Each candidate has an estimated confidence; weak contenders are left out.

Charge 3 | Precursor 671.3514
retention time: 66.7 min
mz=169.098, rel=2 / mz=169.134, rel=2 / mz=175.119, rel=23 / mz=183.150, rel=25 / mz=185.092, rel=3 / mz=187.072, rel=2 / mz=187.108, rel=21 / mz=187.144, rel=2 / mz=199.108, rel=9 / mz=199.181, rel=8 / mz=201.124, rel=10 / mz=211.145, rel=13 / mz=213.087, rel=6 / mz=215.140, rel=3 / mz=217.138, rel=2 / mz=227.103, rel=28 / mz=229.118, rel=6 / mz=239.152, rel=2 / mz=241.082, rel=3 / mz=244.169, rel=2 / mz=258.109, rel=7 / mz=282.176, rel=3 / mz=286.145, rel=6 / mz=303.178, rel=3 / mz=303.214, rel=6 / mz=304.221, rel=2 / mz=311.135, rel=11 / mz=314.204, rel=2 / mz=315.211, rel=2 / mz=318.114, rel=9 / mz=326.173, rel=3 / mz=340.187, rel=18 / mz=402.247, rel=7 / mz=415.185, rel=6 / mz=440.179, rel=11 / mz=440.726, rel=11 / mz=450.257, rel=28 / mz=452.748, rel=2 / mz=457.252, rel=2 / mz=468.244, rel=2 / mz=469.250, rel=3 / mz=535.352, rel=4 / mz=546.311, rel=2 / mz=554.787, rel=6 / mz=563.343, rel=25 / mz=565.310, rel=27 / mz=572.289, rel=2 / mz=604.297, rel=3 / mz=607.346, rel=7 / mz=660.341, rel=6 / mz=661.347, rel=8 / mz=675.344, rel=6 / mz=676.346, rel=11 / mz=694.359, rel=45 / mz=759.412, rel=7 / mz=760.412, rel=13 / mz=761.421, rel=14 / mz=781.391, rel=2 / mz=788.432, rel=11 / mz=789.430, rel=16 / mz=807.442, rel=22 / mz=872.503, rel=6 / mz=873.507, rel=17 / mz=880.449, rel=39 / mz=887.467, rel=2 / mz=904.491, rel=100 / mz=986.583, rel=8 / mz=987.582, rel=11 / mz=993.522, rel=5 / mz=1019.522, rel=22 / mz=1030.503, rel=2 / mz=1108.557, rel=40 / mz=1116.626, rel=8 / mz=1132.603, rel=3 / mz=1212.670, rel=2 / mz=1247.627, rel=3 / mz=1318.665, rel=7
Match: VRGHLMADIDPLEYVQR
Reliability: 99%
Molecular formula: C88H142N26O26S | Calculated mass: 2011.0309 Da | Matched intensity: 67% | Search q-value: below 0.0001 | Precursor neutral mass: 2011.032 Da
Annotation: 904.491 is y7, 694.359 is y5, 1108.557 is b10, 880.449 is b8, 450.257 is b4, 565.310 is y4, 183.150 is int(PL-28), 563.343 is b5, 175.119 is y1, 807.442 is y6, 1019.522 is y8, 340.187 is int(PLE), 789.430 is y6-18, 211.145 is int(PL), 440.726 is b8^2, 676.346 is y5-18, 201.124 is int(DI-28), 318.114 is int(MAD), 402.247 is y3, 1318.665 is y11, 229.118 is int(DI), 554.787 is b10^2, 213.087 is int(DP), 415.185 is int(ADID), 993.522 is b9, 535.352 is a5, 1132.603 is y9, 1247.627 is y10, 303.178 is y2, 185.092 is int(DP-28), 326.173 is int(IDP), 282.176 is b5^2, 239.152 is b2-17, 452.748 is y7^2, 887.467 is y7-17, 546.311 is b5-17, 187.072 is int(AD)

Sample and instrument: The sample was prepared from Microbacterium sp. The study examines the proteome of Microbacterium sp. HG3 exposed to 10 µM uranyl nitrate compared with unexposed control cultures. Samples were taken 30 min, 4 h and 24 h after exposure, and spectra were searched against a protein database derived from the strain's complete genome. Recorded for this sample: strain: HG3. Digested with trypsin. Mass spectrometer used: Q Exactive HF.